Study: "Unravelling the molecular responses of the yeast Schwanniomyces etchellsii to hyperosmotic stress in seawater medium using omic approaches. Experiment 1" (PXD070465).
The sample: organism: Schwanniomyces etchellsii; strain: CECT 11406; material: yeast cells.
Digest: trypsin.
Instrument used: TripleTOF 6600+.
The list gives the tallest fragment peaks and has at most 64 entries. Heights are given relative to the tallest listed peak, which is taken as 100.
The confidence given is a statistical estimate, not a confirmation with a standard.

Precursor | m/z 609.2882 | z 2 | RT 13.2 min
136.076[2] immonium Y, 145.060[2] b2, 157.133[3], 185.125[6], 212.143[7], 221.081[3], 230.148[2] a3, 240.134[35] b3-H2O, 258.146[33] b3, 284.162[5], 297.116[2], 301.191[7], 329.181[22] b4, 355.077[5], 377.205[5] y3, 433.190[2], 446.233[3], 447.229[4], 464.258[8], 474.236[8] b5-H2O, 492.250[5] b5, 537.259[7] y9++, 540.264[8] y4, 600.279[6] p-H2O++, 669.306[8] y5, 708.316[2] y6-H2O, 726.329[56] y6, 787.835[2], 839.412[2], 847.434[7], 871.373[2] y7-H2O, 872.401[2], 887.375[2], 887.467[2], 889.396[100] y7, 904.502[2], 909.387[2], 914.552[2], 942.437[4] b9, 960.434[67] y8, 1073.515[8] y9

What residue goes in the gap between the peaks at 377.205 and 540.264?
Difference 163.059, in line with tyrosine (Y) (residue mass 163.063).

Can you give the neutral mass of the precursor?
With 1.00728 as the proton mass, (m/z − 1.00728) × 2 = 1216.562 Da.

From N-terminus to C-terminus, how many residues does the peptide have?
11 residues in total.

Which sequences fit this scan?
#1 GSLAYGEYTEK | very high, 99%

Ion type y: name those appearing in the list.
y3, y4, y5, y6, y7, y8 and y9.

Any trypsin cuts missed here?
Zero.

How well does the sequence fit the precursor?
Error in ppm: +0.5 (calculated m/z 609.2879).